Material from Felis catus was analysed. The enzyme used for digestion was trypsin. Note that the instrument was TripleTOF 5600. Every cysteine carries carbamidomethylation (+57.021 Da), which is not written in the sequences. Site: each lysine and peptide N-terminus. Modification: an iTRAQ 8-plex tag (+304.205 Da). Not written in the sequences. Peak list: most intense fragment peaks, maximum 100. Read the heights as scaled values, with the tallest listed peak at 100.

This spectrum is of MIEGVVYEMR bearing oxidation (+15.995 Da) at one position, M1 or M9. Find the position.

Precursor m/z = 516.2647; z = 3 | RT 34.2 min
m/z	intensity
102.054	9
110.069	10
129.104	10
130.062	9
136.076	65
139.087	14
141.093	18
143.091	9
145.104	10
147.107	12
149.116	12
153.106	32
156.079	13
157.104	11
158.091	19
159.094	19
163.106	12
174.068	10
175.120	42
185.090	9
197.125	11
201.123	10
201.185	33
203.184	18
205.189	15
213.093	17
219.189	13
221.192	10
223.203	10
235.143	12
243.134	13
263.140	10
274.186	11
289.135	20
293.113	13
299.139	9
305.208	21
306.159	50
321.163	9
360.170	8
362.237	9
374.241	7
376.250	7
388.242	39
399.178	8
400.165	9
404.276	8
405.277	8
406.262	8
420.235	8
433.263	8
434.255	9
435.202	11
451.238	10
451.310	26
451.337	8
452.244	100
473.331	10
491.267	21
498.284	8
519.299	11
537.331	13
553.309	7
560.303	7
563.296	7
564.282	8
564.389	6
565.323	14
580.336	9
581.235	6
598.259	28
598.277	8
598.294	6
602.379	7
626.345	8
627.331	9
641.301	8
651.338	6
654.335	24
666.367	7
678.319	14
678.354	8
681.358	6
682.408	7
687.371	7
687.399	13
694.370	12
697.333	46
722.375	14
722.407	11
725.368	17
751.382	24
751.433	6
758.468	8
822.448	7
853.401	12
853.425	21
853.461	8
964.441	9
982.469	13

Judged by y2 at 306.159, b1 at 452.244 and y5 at 697.333, the fit is to M1 and not to M9. The modified residue is M1: M[Oxidation]IEGVVYEMR.

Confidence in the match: 0.99
Assigned peaks:
m/z 452.24: b1
m/z 136.08: imm. Y
m/z 306.16: y2
m/z 697.33: y5
m/z 175.12: y1
m/z 598.26: y4
m/z 751.38: b4
m/z 853.43: y7
m/z 289.14: y2-NH3
m/z 158.09: y1-NH3
m/z 565.32: b2
m/z 537.33: a2
m/z 982.47: y8
m/z 687.40: b4-CH4SO
m/z 694.37: b3
m/z 435.20: y3
m/z 102.05: imm. E
m/z 964.44: y8-H2O
m/z 666.37: a3
m/z 581.24: y4-NH3